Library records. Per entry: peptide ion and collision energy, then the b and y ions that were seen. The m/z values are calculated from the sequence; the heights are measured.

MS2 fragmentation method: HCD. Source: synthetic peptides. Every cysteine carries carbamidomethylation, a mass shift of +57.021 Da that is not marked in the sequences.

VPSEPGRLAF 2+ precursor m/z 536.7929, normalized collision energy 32
166.09|28 y1
197.13|13 b2
237.12|2 y2
284.16|5 b3
330.70|9 y6^2
413.20|5 b4
454.25|4 b9^2
487.26|64 y9^2
563.33|4 y5
660.38|100 y6
789.43|21 y7
876.46|74 y8
907.50|3 b9
973.51|21 y9

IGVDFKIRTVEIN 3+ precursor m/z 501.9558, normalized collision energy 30
133.06|86 y1
171.11|16 b2
246.14|7 y2
270.18|5 b3
385.21|13 b4
465.28|3 b8^2
515.81|4 b9^2
532.28|3 b5
560.33|7 y9^2
565.34|9 b10^2
617.84|5 y10^2
629.86|100 b11^2
660.37|4 b6
667.38|4 y11^2
686.40|16 b12^2
695.89|28 y12^2
731.40|2 y6
844.49|4 y7
972.58|2 y8
1258.72|16 b11

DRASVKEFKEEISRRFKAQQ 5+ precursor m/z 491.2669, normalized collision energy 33
147.08|64 y1
215.61|2 b4^2
272.14|8 b2
329.19|3 b6^2
343.17|8 b3
378.56|6 y9^3
393.71|39 b7^2
397.54|7 b10^3
421.57|4 y10^3
430.20|71 b4
440.56|2 b11^3
467.24|14 b8^2
507.28|8 y12^3
529.27|100 b5
531.29|24 b9^2
556.31|21 y13^3
567.33|9 y9^2
599.32|14 y14^3
621.34|6 y5
631.85|9 y10^2
642.02|8 y15^3
657.37|28 b6
660.33|10 b11^2
696.37|17 y11^2
760.42|13 y12^2
769.42|7 b19^3
786.41|15 b7
898.48|6 y14^2

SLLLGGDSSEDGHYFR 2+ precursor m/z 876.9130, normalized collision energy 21
175.12|14 y1
201.12|29 b2
314.21|84 b3
322.19|16 y2
427.29|26 b4
484.31|10 b5
485.25|22 y3
622.31|4 y4
635.26|6 y11^2
656.36|17 b7
663.77|31 y12^2
679.33|19 y5
720.31|100 y13^2
743.39|7 b8
776.85|80 y14^2
794.36|14 y6
833.40|3 y15^2
923.40|8 y7
959.47|4 b10
1010.43|12 y8
1074.49|14 b11
1097.46|29 y9
1212.49|12 y10
1268.58|11 b13
1269.51|35 y11
1326.53|88 y12
1431.64|8 b14
1439.62|24 y13
1578.71|9 b15

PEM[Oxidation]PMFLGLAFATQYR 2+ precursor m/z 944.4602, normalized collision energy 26
175.12|2 y1
227.10|19 b2
338.18|5 y2
374.14|100 b3
466.24|5 y3
567.29|10 y4
602.23|15 b5
638.33|9 y5
749.30|16 b6
757.89|11 y13^2
785.39|24 y6
831.41|24 y14^2
856.43|27 y7
862.38|20 b7
919.41|5 b8
969.52|10 y8
1026.54|69 y9
1032.49|6 b9
1103.53|6 b10
1139.62|35 y10
1250.59|2 b11
1286.69|18 y11
1321.63|1 b12
1417.73|4 y12
1514.78|56 y13

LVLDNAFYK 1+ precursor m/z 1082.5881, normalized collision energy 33
147.11|30 y1
213.16|53 b2
310.18|68 y2
441.27|28 b4
457.24|100 y3
528.28|63 y4
626.35|84 b6
642.32|82 y5
757.35|51 y6
773.42|17 b7
870.44|61 y7

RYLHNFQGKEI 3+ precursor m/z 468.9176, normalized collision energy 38
132.10|22 y1
285.66|54 b4^2
320.17|25 b2
342.68|73 b5^2
389.24|4 y3
416.22|39 b6^2
433.26|100 b3
446.26|7 y4
480.25|8 b7^2
508.76|8 b8^2
570.31|64 b4
572.80|2 b9^2
574.32|2 y5
637.33|3 b10^2
684.36|26 b5
721.39|2 y6
831.43|11 b6
959.48|6 b7
972.49|2 y8
1016.51|9 b8

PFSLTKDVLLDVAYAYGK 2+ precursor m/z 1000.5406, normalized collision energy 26
204.13|67 y2
332.16|33 b3
367.20|100 y3
438.23|67 y4
546.29|33 b5
601.30|67 y5
672.34|67 y6
674.39|67 b6
771.40|100 y7
789.41|33 b7
878.48|67 y16^2
886.43|67 y8
888.48|67 b8
999.51|67 y9
1112.60|67 y10
1114.65|67 b10
1211.67|33 y11
1229.68|33 b11
1326.69|100 y12
1454.79|33 y13

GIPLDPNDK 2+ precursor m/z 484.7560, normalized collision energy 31
147.11|4 y1
171.11|5 b2
262.14|5 y2
376.18|3 y3
399.70|100 y7^2
473.24|78 y4
588.26|37 y5
701.35|25 y6
798.40|25 y7

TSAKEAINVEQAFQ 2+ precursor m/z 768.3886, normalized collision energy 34
147.08|100 y1
189.09|6 b2
260.12|2 b3
294.14|65 y2
365.18|6 y3
388.22|5 b4
408.22|15 b8^2
457.75|10 b9^2
493.24|3 y4
517.26|14 b5
522.27|7 b10^2
586.30|3 b11^2
588.30|24 b6
621.82|7 b12^2
701.38|21 b7
815.43|33 b8
914.49|20 b9
1043.54|14 b10
1171.60|3 b11
1242.63|4 b12